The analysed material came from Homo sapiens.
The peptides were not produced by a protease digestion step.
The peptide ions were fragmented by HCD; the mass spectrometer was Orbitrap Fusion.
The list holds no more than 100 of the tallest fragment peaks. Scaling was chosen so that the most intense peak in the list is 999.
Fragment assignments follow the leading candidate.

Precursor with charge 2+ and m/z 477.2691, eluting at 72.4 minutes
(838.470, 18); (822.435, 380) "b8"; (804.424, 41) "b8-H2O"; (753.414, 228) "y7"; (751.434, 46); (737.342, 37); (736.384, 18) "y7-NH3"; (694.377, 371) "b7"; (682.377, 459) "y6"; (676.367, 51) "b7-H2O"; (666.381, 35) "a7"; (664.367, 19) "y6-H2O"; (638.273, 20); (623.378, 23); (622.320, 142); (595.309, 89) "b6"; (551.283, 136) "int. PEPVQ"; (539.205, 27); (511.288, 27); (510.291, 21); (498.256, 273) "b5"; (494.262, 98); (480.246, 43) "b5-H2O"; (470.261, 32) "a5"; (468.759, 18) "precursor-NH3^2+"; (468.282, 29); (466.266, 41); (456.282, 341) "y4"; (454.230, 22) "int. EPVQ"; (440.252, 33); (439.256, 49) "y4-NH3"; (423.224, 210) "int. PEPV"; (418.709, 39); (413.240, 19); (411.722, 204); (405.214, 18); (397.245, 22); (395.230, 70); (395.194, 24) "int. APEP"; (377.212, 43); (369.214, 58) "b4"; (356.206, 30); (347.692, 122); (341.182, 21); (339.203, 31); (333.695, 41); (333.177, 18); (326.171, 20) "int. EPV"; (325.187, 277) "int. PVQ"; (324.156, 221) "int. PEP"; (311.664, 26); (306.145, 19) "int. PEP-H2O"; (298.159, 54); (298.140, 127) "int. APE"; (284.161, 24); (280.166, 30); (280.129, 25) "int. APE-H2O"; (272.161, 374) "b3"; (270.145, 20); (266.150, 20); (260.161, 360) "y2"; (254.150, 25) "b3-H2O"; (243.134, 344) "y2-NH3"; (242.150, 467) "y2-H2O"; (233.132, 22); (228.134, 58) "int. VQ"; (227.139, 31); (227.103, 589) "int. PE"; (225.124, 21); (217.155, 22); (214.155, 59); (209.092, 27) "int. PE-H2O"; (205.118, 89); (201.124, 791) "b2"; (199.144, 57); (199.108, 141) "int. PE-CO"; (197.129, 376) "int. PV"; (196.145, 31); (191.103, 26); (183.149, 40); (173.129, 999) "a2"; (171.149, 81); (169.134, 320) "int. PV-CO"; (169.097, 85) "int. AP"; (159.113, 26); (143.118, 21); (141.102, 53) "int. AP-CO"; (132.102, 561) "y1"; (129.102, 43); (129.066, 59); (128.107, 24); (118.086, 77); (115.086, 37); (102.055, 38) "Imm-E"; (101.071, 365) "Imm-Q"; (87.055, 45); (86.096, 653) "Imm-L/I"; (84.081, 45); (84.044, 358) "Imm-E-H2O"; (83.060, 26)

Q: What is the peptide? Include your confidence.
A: SLAPEPVQI [0.99]